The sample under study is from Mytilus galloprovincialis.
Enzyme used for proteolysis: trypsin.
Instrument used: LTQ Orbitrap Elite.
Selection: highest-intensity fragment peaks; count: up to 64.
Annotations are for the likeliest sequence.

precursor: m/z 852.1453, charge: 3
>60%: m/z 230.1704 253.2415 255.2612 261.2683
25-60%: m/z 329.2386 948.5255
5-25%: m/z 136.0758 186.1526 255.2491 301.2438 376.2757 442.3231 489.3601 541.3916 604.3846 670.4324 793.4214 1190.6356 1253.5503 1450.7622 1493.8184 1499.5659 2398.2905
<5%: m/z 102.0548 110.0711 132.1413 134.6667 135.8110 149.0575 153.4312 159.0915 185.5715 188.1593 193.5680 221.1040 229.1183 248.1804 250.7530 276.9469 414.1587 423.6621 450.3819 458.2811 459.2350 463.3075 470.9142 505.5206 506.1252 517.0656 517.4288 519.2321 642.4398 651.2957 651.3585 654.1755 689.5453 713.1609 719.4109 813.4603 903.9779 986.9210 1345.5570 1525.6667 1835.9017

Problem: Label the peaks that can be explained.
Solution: imm(E) = 102.0548, imm(Y) = 136.0758, cleaved tag = 230.1704, a1 = 301.2438, b1 = 329.2386, y1 = 376.2757, b2 = 442.3231, y2 = 489.3601, b3 = 541.3916, y3 = 604.3846, a4 = 642.4398, b4 = 670.4324, y4 = 719.4109, b6 = 948.5255, y9 = 1493.8184

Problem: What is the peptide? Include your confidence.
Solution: (+229.16)-VLVEYDLENSSK(+229.16)DDLK(+229.16)
How sure: 99%

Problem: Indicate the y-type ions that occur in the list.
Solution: y1, y2, y3, y4 and y9.

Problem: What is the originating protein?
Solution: Cilia- and flagella-associated protein 251 (MGAL_10B054401, A0A8B6G5Z8), residues 726 to 741.

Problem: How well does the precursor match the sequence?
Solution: Referenced to the computed m/z of 852.1455, the error is -0.2 ppm.

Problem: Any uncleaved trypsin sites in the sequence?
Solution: 1 missed, following K12.